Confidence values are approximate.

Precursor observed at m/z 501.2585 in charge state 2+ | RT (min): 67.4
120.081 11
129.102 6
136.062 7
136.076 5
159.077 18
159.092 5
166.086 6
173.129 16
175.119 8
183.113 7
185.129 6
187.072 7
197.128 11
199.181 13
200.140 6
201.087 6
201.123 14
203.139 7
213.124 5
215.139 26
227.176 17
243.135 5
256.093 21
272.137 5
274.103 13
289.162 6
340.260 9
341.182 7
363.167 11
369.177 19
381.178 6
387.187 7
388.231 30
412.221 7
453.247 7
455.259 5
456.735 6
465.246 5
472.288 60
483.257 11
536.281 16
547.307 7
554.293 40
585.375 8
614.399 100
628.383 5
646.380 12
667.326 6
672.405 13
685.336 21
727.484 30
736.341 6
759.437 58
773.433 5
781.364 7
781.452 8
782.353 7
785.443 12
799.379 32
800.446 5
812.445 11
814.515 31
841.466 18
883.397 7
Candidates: {"TPAAAAAMNLA": "99%"}
Mods: none
Elemental formula: C42H72N12O14S
Calculated monoisotopic mass: 1000.5012 Da
Precursor error: +1.3 ppm
Explained intensity: 19%
Bonds covered: 6 of 10
Peak annotations: b7 (554.293), b9 (799.379), b8 (685.336), b7-H2O (536.281), b6 (483.257), b5 (412.221), b9-H2O (781.364), b4 (341.182), b9-NH3 (782.353), y2 (203.139), b8-H2O (667.326), y2-H2O (185.129), a6 (455.259), b6-H2O (465.246)

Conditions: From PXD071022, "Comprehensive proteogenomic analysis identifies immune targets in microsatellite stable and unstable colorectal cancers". The sample is from Homo sapiens. Sample details: material: primary tumor tissue (colon); clinical group: colorectal adenocarcinoma; extract: HLA class I peptides (W6/32 immunoprecipitation). Take into account that no protease digestion was applied to these peptides. The data come from Orbitrap Ascend.